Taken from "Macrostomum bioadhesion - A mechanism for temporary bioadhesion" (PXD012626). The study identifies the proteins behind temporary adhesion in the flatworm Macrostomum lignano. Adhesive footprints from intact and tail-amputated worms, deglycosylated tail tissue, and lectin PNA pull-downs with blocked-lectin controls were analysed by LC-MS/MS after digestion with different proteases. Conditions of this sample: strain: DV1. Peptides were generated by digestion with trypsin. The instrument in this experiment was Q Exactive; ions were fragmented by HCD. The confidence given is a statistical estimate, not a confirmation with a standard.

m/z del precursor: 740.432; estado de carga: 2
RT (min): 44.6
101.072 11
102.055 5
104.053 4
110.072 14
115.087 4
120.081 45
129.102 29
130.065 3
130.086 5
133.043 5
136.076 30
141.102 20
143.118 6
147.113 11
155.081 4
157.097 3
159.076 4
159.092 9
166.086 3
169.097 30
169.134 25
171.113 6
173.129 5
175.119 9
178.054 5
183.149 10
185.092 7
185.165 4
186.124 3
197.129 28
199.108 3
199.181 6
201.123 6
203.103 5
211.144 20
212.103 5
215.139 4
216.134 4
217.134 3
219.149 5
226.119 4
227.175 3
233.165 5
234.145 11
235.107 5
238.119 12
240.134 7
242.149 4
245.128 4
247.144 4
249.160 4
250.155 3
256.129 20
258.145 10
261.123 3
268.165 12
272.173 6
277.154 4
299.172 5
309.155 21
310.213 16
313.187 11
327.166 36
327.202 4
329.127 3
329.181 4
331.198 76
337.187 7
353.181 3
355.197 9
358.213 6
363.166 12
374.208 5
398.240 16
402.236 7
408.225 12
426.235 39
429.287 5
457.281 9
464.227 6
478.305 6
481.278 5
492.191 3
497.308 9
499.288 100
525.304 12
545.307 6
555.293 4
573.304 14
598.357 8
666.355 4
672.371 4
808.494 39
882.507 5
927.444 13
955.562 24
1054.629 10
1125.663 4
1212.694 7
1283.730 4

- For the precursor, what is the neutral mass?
  The calculation (m/z − 1.00728) × 2 returns 1478.849 Da.

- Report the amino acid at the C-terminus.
  K = lysine.

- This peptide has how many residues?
  Peptide length = 15 residues.

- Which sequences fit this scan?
  1. VPASAVFPLVPAPSK - 0.99

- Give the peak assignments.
  147.113,y_1
234.145,y_2
331.198,y_3
402.236,y_4
499.288,y_5
598.357,y_6
808.494,y_8
955.562,y_9
1054.629,y_10
1125.663,y_11
1212.694,y_12
1283.730,y_13
197.129,b_2
268.165,b_3
355.197,b_4
426.235,b_5
525.304,b_6
672.371,b_7
882.507,b_9
129.102,y_1-H2O
130.086,y_1-NH3
216.134,y_2-H2O
313.187,y_3-H2O
481.278,y_5-H2O
250.155,b_3-H2O
337.187,b_4-H2O
408.225,b_5-H2O
169.134,a_2
327.202,a_4
398.240,a_5
497.308,a_6
141.102,internal PA-CO
143.118,internal AV-CO
157.097,internal PS-CO
159.076,internal AS
169.097,internal PA
171.113,internal AV
183.149,internal PL-CO
185.092,internal PS
211.144,internal PL
217.134,internal FP-CO
219.149,internal VF-CO
238.119,internal PAS-H2O
240.134,internal SAV-H2O
245.128,internal FP
247.144,internal VF
256.129,internal PAS
258.145,internal SAV
310.213,internal PLV
327.166,internal PASA
329.181,internal ASAV
353.181,internal PAPS
358.213,internal FPL
457.281,internal VFPL
478.305,internal PLVPA
573.304,internal PASAVF
120.081,immonium F

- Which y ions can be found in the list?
  y1, y2, y3, y4, y5, y6, y8, y9, y10, y11, y12 and y13.

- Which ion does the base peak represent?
  At m/z 499.288 the ion is y_5, which denotes the last 5 residues (PAPSK), charge 1+.

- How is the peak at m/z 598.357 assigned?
  Ion y_6 is the peak at m/z 598.357: the last 6 residues (VPAPSK), charge 1+.

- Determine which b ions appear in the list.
  b2, b3, b4, b5, b6, b7 and b9.